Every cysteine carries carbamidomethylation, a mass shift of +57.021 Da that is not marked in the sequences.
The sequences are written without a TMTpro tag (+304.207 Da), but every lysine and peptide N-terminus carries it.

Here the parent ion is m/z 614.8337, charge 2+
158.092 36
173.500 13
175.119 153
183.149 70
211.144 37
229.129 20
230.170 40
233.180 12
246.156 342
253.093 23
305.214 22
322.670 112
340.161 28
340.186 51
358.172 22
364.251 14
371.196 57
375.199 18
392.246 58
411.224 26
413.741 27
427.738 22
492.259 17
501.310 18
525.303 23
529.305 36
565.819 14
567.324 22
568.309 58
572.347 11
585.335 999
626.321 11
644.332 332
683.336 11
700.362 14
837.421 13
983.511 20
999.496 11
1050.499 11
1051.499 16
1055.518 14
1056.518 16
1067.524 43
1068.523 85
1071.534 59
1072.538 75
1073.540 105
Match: SHDPIEAR
Confidence in the match: confident, 99%
Modified residues: only the fixed ones | Formula: C46[13C]7H86N14[15N]2O17 | Theoretical neutral mass: 1227.6532 Da | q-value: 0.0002 | Measured neutral mass: 1227.653 Da | Residues the ladder does not order: none
Explained peaks: 175.119 y1, 246.156 y2, 375.199 y3, 585.335 y5, 700.362 y6, 837.421 y7, 392.246 b1, 529.305 b2, 644.332 b3, 371.196 b4^2+, 427.738 b5^2+, 983.511 b6, 492.259 b6^2+, 158.092 y1-17, 229.129 y2-17, 358.172 y3-17, 567.324 y5-18, 568.309 y5-17, 683.336 y6-17, 626.321 b3-18, 364.251 a1, 501.310 a2, 183.149 int. PI-28, 211.144 int. PI, 253.093 int. HD, 340.186 int. PIE, 411.224 int. PIEA, 305.214 tag ion

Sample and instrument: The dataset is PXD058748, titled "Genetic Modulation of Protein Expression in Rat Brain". Taxonomy: Rattus norvegicus. Recorded for this sample: material: whole brain. Digestion of the proteins employed trypsin. Recorded with HCD fragmentation (instrument: Orbitrap Fusion).